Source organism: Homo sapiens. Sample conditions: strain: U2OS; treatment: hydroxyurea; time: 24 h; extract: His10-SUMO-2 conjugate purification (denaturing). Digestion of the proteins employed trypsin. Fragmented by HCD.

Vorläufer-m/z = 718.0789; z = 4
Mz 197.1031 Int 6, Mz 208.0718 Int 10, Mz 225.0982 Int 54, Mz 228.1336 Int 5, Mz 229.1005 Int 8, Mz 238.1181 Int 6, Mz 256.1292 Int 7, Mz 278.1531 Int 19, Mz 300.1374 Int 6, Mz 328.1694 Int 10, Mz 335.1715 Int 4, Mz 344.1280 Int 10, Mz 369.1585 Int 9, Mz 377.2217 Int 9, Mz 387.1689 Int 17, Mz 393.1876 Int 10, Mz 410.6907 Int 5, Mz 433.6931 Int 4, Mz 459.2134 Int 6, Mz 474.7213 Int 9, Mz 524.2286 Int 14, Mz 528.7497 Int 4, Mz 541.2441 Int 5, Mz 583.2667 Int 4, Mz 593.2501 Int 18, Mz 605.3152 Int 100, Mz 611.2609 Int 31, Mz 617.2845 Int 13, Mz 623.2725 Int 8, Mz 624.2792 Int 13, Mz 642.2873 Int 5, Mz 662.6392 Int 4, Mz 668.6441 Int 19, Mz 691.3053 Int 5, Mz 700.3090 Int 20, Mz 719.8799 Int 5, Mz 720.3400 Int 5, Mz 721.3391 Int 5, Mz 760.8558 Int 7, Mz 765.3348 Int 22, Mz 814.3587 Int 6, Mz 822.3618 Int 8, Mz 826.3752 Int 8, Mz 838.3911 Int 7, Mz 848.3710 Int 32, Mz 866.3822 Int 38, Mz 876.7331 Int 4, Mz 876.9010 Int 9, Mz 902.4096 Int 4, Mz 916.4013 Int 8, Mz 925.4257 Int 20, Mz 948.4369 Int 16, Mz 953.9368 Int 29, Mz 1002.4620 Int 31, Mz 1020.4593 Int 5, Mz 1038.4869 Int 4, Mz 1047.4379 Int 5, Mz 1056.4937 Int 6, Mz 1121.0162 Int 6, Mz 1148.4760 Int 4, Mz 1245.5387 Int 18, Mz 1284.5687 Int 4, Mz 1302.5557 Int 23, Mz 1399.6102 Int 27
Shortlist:
#1 SHPAMSPGTPGPTMGRSQGSPMDPMVMK (confident, 99%)
Mods: none | Chemical formula: C118H193N35O38S5 | Calculated monoisotopic mass: 2868.2849 Da | Share of listed intensity explained: 73% | Source protein: AT-rich interactive domain-containing protein 1B (ARID1B, Q8NFD5) | Residues: 580-607 | Measured neutral mass: 2868.286 Da | Order not fixed by the main ion series: S1-H2, P3-A4, G15-S20, P21-M22, P24-M25, M27-K28
Labelled peaks:
Mz 197.1031 Int 6 a2, Mz 208.0718 Int 10 ?, Mz 225.0982 Int 54 b2, Mz 228.1336 Int 5 ?, Mz 229.1005 Int 8 int. PM, Mz 238.1181 Int 6 int. PGT-H2O, Mz 256.1292 Int 7 int. PGT, Mz 278.1531 Int 19 y2, Mz 300.1374 Int 6 int. PAM, Mz 328.1694 Int 10 int. PMV, Mz 335.1715 Int 4 ?, Mz 344.1280 Int 10 int. PMD, Mz 369.1585 Int 9 ?, Mz 377.2217 Int 9 y3, Mz 387.1689 Int 17 int. PAMS, Mz 393.1876 Int 10 b4, Mz 410.6907 Int 5 ?, Mz 433.6931 Int 4 b9++, Mz 459.2134 Int 6 ?, Mz 474.7213 Int 9 y8++, Mz 524.2286 Int 14 b5, Mz 528.7497 Int 4 ?, Mz 541.2441 Int 5 int. PAMSPG, Mz 583.2667 Int 4 a6, Mz 593.2501 Int 18 b6-H2O, Mz 605.3152 Int 100 y5, Mz 611.2609 Int 31 b6, Mz 617.2845 Int 13 y17+++, Mz 623.2725 Int 8 ?, Mz 624.2792 Int 13 ?, Mz 642.2873 Int 5 ?, Mz 662.6392 Int 4 ?, Mz 668.6441 Int 19 y19+++, Mz 691.3053 Int 5 ?, Mz 700.3090 Int 20 ?, Mz 719.8799 Int 5 ?, Mz 720.3400 Int 5 y6, Mz 721.3391 Int 5 y21+++, Mz 760.8558 Int 7 y14++, Mz 765.3348 Int 22 b8, Mz 814.3587 Int 6 ?, Mz 822.3618 Int 8 ?, Mz 826.3752 Int 8 y15++, Mz 838.3911 Int 7 a9, Mz 848.3710 Int 32 b9-H2O, Mz 866.3822 Int 38 b9, Mz 876.7331 Int 4 ?, Mz 876.9010 Int 9 y16++, Mz 902.4096 Int 4 ?, Mz 916.4013 Int 8 ?, Mz 925.4257 Int 20 y17++, Mz 948.4369 Int 16 y8, Mz 953.9368 Int 29 y18++, Mz 1002.4620 Int 31 y19++, Mz 1020.4593 Int 5 b11, Mz 1038.4869 Int 4 ?, Mz 1047.4379 Int 5 ?, Mz 1056.4937 Int 6 ?, Mz 1121.0162 Int 6 y22-H2O++, Mz 1148.4760 Int 4 ?, Mz 1245.5387 Int 18 ?, Mz 1284.5687 Int 4 ?, Mz 1302.5557 Int 23 ?, Mz 1399.6102 Int 27 ?